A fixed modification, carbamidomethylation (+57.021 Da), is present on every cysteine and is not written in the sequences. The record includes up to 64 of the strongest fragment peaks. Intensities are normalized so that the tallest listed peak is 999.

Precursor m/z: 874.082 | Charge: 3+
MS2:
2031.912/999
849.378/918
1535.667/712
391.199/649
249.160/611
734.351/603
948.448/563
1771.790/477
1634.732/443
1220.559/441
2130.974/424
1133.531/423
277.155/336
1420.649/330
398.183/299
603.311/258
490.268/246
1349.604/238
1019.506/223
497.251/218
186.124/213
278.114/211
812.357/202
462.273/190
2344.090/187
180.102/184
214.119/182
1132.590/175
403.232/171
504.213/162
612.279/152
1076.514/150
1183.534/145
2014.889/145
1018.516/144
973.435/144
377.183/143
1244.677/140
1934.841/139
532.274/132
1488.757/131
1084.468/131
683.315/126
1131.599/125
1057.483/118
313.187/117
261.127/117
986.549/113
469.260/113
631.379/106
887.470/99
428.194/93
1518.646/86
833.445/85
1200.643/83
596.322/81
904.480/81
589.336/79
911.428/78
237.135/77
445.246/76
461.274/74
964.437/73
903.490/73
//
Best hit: LYNVVPYHVDAESGQVDMAEVER (confidence 0.99)
PTMs: none
Monoisotopic mass: 2619.2275 Da
Bond coverage: 18 of 22
Protein match: Serine hydroxymethyltransferase (glyA1, A0ABY3YXY0)
Location: 139-161
Species: Streptomyces rimosus
Measured neutral mass: 2619.224 Da
Peak labels: {"y18": 2031.912, "y7": 849.378, "y14": 1535.667, "b3": 391.199, "a2": 249.160, "y6": 734.351, "y8": 948.448, "y16": 1771.790, "y15": 1634.732, "y11": 1220.559, "y19": 2130.974, "y10": 1133.531, "b2": 277.155, "y13": 1420.649, "int(PYH)": 398.183, "y5": 603.311, "b4": 490.268, "y12": 1349.604, "int(VPYH)": 497.251, "int(NV-28)": 186.124, "int(YN)": 278.114, "a4": 462.273, "y21": 2344.090, "int(NV)": 214.119, "y3": 403.232, "int(PYHVD)": 612.279, "y9": 1076.514, "y18-17": 2014.889, "int(YNV)": 377.183, "y4": 532.274, "int(PYHVDA)": 683.315, "y19-17^2+": 1057.483, "int(NVV)": 313.187, "y14-17": 1518.646, "b5": 589.336, "int(HV)": 237.135}

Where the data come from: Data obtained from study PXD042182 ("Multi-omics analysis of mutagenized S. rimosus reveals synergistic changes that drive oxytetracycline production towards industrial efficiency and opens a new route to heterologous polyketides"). Sample from Streptomyces rimosus subsp. rimosus. The sample: material: cells. Cleaved with trypsin. The mass spectrometer used for acquisition was Q Exactive HF. These are deconvoluted peaks, so an ion of higher charge, the precursor included, can appear at its 1+ m/z.